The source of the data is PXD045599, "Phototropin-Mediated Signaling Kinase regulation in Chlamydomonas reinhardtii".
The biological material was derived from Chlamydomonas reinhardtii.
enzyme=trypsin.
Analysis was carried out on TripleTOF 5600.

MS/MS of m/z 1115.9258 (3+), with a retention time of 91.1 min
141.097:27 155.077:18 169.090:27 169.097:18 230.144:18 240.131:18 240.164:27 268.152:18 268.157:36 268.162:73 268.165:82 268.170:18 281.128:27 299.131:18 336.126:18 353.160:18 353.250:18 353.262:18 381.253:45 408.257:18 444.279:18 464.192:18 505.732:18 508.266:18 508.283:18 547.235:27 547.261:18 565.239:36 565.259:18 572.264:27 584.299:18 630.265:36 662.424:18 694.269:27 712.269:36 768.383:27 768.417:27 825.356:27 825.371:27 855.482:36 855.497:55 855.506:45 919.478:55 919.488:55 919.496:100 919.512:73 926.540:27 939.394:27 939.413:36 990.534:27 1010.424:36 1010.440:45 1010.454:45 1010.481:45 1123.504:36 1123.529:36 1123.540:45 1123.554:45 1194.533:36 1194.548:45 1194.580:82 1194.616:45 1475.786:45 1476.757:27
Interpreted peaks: y4 (508.283), y8 (919.488), y9 +A (990.534), b3 +[Gln->pyro-Glu]-QHS (336.126), b4 +Q (464.192), b5 +T (565.239), b6 +M[Oxidation] (712.269), b7 +I (825.356), b8 +N (939.394), b9 +A (1010.440), b10 +L (1123.529), b11 +A (1194.548), y4-CH4SO (444.279), y8-CH4SO (855.497), b5-H2O (547.235), b6-H2O (694.269), internal LPG (268.165), internal HSQ (353.160), internal LPGL (381.253)
Top candidate: [Gln->pyro-Glu]-QHSQTM[Oxidation]INALAPALPGLIGGSADLAPSNLTLM[Oxidation]K - 90%
Modifications: cyclisation to pyroglutamate on the N-terminus, oxidation on M6 and oxidation on M32
Matched intensity: 30%
Backbone bonds with an ion: 12 of 32
Protein: transketolase (CHLRE_02g080200v5, A8IAN1)
Neutral mass: 3344.756 Da
Order not shown by the fragments: Q1-S3, P12-L24, P26-L29, T30-K33